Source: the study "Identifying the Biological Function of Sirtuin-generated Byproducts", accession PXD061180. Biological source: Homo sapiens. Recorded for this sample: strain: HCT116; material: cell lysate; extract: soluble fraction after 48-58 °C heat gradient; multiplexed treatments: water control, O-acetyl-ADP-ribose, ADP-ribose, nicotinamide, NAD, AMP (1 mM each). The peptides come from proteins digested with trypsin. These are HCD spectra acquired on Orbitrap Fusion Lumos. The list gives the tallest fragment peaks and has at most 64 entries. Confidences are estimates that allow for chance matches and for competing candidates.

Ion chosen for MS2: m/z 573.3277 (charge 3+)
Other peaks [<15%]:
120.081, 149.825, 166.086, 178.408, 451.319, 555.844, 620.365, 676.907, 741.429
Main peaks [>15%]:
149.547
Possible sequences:
* [TMTpro]-K[TMTpro]EPFELEAF: 0.90
Modifications: a TMTpro tag on the N-terminus and a TMTpro tag on K1
Molecular formula: C69[13C]14H126N12[15N]4O22
Calculated monoisotopic mass: 1716.9584 Da
Intensity explained: 11%
Bond coverage: 5 of 8
Source protein: Heat shock 70 kDa protein 4L (HSPA4L, O95757)
Protein positions: 437-445
Neutral mass: 1716.961 Da
Residues the ladder does not order: K1-F4
Assigned peaks:
m/z 620.365: b5^2+
m/z 120.081: immonium F
m/z 676.907: b6^2+
m/z 166.086: y1
m/z 741.429: b7^2+
m/z 555.844: b4^2+